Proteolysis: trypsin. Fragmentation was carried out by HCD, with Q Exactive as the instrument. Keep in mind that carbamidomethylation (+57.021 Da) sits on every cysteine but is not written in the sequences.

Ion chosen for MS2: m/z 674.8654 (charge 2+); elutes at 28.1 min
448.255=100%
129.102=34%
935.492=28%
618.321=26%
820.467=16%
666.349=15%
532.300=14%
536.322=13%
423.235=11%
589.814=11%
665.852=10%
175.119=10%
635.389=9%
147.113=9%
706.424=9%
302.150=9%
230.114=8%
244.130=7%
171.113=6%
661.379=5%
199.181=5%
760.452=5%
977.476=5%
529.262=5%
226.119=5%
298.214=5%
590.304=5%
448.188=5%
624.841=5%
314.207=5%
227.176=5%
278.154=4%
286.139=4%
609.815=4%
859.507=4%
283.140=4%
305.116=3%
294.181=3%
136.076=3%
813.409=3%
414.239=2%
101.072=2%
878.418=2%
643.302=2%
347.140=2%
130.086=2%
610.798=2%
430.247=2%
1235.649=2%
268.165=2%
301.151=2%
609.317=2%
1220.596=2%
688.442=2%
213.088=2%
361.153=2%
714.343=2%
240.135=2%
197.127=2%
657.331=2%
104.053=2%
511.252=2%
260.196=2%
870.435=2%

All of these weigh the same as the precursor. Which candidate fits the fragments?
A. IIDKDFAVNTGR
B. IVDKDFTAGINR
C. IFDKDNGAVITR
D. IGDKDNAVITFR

Option D.

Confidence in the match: high
Fragment annotation:
m/z 935.49: y8
m/z 618.32: y11++
m/z 820.47: y7
m/z 666.35: p-NH3++
m/z 532.30: y9++
m/z 536.32: y4
m/z 423.24: y3
m/z 589.81: y10++
m/z 665.85: p-H2O++
m/z 175.12: y1
m/z 635.39: y5
m/z 706.42: y6
m/z 244.13: int(DK)
m/z 171.11: b2
m/z 529.26: b5
m/z 314.21: int(VIT)
m/z 286.14: b3
m/z 609.82: y11-NH3++
m/z 813.41: b8
m/z 414.24: b4
m/z 643.30: b6
m/z 1235.65: y11
m/z 301.15: int(GDK)
m/z 609.32: y11-H2O++
m/z 714.34: b7
m/z 511.25: b5-H2O